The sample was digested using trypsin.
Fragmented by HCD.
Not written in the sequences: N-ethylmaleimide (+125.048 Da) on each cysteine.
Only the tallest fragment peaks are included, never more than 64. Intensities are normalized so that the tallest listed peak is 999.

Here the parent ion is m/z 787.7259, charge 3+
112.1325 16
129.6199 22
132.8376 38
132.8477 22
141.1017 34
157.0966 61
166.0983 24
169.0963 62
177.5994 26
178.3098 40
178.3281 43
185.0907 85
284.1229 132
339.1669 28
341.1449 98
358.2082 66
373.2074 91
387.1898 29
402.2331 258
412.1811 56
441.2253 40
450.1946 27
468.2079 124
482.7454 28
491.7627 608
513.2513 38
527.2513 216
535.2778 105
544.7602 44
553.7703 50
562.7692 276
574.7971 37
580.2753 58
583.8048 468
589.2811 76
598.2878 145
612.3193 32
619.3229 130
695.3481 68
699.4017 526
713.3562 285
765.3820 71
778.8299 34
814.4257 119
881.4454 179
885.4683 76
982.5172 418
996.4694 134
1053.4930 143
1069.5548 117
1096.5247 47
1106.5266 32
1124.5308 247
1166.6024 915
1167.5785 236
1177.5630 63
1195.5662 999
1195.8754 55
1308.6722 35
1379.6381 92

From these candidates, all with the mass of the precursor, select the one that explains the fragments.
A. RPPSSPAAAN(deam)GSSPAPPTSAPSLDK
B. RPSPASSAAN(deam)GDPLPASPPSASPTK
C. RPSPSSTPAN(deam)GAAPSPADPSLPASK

Pick C, RPSPSSTPAN(deam)GAAPSPADPSLPASK. b and y ions with a match: 0 for A, 0 for B and 22 for C.

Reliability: firm
Interpreted peaks:
| m/z | ion |
|---|---|
| 402.2331 | y4+ |
| 699.4017 | y7+ |
| 814.4257 | y8+ |
| 885.4683 | y9+ |
| 982.5172 | y10+ |
| 491.7627 | y10++ |
| 1069.5548 | y11+ |
| 535.2778 | y11++ |
| 1166.6024 | y12+ |
| 583.8048 | y12++ |
| 619.3229 | y13++ |
| 1308.6722 | y14+ |
| 713.3562 | b7+ |
| 881.4454 | b9+ |
| 441.2253 | b9++ |
| 996.4694 | b10+ |
| 1053.4930 | b11+ |
| 527.2513 | b11++ |
| 1124.5308 | b12+ |
| 562.7692 | b12++ |
| 1195.5662 | b13+ |
| 598.2878 | b13++ |
| 574.7971 | y12-H2O++ |
| 695.3481 | b7-H2O+ |
| 1106.5266 | b12-H2O+ |
| 1177.5630 | b13-H2O+ |
| 589.2811 | b13-H2O++ |
| 1167.5785 | a13+ |
| 141.1017 | int PA-CO |
| 157.0966 | int PS-CO |
| 169.0963 | int PA |
| 185.0907 | int PS |
| 284.1229 | int PAN(deam) |
| 341.1449 | int PAN(deam)G |
| 412.1811 | int PAN(deam)GA |
| 468.2079 | int PSPAD |